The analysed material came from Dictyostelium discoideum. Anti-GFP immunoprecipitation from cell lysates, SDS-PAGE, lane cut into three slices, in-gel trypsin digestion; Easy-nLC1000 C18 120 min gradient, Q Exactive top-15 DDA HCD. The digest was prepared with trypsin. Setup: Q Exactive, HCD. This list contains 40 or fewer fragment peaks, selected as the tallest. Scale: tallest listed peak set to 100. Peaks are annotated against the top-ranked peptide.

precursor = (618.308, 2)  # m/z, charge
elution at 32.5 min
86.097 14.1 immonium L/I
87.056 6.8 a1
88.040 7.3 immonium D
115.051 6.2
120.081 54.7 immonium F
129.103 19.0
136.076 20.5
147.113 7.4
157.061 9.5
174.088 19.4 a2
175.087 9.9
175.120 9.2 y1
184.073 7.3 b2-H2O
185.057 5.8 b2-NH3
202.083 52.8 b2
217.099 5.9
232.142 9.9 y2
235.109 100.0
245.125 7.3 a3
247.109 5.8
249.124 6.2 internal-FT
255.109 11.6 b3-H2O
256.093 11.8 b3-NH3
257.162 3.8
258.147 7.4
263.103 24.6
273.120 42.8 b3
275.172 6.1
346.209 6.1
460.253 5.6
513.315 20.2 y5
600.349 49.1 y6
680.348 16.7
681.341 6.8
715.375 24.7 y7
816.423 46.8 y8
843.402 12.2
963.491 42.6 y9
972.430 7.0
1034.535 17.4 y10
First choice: NSAFTDSPALGR
Match probability: 99%
Runners-up: none in contention
Modified residues: none
Theoretical neutral mass: 1234.5942 Da
Share of listed intensity explained: 63%
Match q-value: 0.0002
Taxon: Dictyostelium discoideum
Observed mass: 1234.601 Da
Order taken from the database: N1-S2, P8-L10